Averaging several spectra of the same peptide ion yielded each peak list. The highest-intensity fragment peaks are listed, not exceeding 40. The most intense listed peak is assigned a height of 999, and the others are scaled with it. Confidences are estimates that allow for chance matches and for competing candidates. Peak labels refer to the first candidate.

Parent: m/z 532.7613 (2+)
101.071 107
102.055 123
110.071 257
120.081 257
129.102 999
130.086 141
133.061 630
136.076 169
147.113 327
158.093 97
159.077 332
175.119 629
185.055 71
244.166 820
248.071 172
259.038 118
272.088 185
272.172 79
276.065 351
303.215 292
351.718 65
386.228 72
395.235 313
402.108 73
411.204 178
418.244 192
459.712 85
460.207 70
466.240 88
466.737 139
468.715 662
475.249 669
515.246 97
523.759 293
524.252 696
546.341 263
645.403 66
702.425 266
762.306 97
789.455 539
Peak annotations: y1-H2O = 129.102, prec-NH3 2+ = 524.252, y8 2+ = 475.249, y7 = 789.455, b2 = 276.065, y1 = 147.113, y7 2+ = 395.235, prec-H2O 2+ = 523.759, y2 = 303.215, y6 = 702.425, y4 = 546.341, y3 = 418.244, a2 = 248.071, y1-NH3 = 130.086, y8-NH3 2+ = 466.737, b7 = 762.306, y8-H2O 2+ = 466.240, b8 2+ = 459.712, b4-H2O = 402.108, y7-H2O 2+ = 386.228, b8 2+ isotope = 460.207, y5 = 645.403, y6 2+ = 351.718
First choice: DC[Carbamidomethyl]SGVKDRK
Estimated confidence: firm, 99%
Other candidates: none close
Mods: carbamidomethylation on C2 | Elemental formula: C41H73N15O16S | Intensity explained: 57% | Cleavages seen: 8 of 8 | Taxon: Escherichia coli

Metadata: The specimen is from Escherichia coli. The experiment used HCD for fragmentation.